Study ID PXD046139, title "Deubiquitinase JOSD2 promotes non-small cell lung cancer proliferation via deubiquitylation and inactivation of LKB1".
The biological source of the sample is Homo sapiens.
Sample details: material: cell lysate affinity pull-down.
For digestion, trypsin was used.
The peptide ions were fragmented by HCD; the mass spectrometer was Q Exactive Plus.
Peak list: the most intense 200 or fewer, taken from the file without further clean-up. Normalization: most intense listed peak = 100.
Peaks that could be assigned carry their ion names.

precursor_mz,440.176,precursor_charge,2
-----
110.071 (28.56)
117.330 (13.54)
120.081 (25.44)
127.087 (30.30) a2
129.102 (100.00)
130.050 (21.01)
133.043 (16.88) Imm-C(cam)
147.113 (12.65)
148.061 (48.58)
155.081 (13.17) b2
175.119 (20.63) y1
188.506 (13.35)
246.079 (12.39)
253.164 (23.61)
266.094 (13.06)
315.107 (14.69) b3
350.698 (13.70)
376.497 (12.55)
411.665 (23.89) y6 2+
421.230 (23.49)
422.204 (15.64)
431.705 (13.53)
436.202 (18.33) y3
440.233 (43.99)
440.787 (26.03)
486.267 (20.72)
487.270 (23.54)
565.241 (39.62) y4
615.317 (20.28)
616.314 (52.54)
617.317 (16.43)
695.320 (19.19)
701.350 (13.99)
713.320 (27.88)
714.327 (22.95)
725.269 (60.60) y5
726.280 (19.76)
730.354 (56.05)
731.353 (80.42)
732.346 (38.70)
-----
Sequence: GPC(cam)ETC(cam)R
Match confidence: high
Modifications: carbamidomethylation on C3 and carbamidomethylation on C6
Elemental formula: C32H54N12O13S2
Theoretical neutral mass: 878.3375 Da
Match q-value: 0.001
Species: Homo sapiens
Neutral mass: 878.337 Da
Residues whose order the peaks leave open: T5-C6